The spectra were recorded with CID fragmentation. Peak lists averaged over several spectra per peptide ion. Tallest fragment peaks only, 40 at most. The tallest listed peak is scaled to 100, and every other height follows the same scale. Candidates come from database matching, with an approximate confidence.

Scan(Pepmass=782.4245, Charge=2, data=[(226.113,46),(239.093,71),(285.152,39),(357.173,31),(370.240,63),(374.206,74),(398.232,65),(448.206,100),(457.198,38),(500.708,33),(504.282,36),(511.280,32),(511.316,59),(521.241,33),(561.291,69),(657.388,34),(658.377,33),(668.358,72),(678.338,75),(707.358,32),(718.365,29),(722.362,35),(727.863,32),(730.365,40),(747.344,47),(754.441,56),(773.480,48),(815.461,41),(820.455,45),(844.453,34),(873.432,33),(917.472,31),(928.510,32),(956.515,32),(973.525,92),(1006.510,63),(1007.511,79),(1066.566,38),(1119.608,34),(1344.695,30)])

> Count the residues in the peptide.
15 amino acid residues.

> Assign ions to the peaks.
y(2) +GY (239.093); y(7) (678.338); b(3) +VAN (285.152); b(4) +L (398.232); b(5) +L (511.316); b(6) +F (658.377); b(9) +LDS (973.525); b(7)-NH3 (754.441); b(9)-NH3 (956.515); a(4) (370.240)

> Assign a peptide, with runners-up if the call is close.
VANLLFLDSPVGVGY (prob. 99%)

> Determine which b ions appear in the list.
b3, b4, b5, b6 and b9.

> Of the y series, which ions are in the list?
y2 and y7.

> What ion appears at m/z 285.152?
Peak at m/z 285.152, assigned b(3): the first 3 residues (VAN), charge 1+.